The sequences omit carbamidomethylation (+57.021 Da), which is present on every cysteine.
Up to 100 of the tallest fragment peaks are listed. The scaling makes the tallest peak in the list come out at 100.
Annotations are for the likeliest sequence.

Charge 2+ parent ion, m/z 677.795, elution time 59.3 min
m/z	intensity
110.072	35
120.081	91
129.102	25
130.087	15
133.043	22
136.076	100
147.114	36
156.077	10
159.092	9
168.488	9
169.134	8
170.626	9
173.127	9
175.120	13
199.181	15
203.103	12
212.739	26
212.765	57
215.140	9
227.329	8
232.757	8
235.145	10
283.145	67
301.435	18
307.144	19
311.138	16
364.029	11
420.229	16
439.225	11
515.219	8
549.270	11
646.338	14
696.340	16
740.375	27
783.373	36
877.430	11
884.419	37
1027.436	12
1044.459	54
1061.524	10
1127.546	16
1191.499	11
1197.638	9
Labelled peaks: y1 (147.114), y2 (307.144), y3 (420.229), y4 (549.270), y5 (696.340), y6 (783.373), y7 (884.419), y8 (1044.459), b2 (311.138), y1-18 (129.102), y1-17 (130.087), y8-17 (1027.436), a2 (283.145), F immonium (120.081), C(cam) immonium (133.043), Y immonium (136.076)
Possible sequences:
1. YFCTSFQ(+0.98)LCK (secure)
PTMs: deamidation on Q7 | Molecular formula: C61H87N13O18S2 | Theoretical neutral mass: 1353.5733 Da | Intensity explained: 59% | Species: Danio rerio | Neutral mass: 1353.575 Da

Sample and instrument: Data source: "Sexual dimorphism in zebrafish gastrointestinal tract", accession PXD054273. Taxon: Danio rerio. The sample: material: gastrointestinal tract. The proteins were cleaved with trypsin. Setup: Q Exactive HF, HCD.